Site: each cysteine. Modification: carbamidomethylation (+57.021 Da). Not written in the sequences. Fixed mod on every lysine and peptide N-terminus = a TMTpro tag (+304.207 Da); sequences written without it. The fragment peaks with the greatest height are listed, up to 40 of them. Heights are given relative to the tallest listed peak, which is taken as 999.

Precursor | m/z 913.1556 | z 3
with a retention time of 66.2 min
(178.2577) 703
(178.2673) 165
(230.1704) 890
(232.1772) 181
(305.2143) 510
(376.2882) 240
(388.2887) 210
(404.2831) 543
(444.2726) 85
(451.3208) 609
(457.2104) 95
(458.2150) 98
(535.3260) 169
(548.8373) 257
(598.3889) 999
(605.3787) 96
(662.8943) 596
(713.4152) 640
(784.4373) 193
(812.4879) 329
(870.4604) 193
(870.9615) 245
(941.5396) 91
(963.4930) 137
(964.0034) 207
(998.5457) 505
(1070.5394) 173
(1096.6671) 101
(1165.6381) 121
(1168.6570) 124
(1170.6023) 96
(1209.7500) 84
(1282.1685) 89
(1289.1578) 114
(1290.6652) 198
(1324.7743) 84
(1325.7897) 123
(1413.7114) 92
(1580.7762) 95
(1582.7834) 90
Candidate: VMKELDENGDGEVDFK
Assignment confidence: high
Intensity explained: 66% | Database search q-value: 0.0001 | Protein: Protein S100-A1 (S100a1, P56565) | Protein's organism: Mus musculus | Stretches of unproven order: K3-E4, E7-N8, G9-D10, G11-E12
Annotation:
* 598.3889 = y2
* 713.4152 = y3
* 451.3208 = y1
* 662.8943 = b6++
* 404.2831 = b1
* 305.2143 = tag ion
* 998.5457 = y6
* 812.4879 = y4
* 548.8373 = b4++
* 870.9615 = b10++ isotope
* 376.2882 = a1
* 964.0034 = b12++ isotope
* 784.4373 = b8++
* 870.4604 = b10++
* 1070.5394 = b14++
* 535.3260 = b2
* 963.4930 = b12++
* 1096.6671 = b4
* 1170.6023 = y8
* 605.3787 = b5++
* 1209.7500 = b5
* 1324.7743 = b6

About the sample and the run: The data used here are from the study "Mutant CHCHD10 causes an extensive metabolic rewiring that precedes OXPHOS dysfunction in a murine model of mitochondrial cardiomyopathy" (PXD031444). Organism(s): Mus musculus. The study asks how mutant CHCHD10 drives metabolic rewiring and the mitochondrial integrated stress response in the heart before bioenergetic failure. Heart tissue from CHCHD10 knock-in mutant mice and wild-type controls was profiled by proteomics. Sample details: material: heart. Digestion: trypsin. MS/MS on Orbitrap Fusion Lumos, fragmentation by HCD.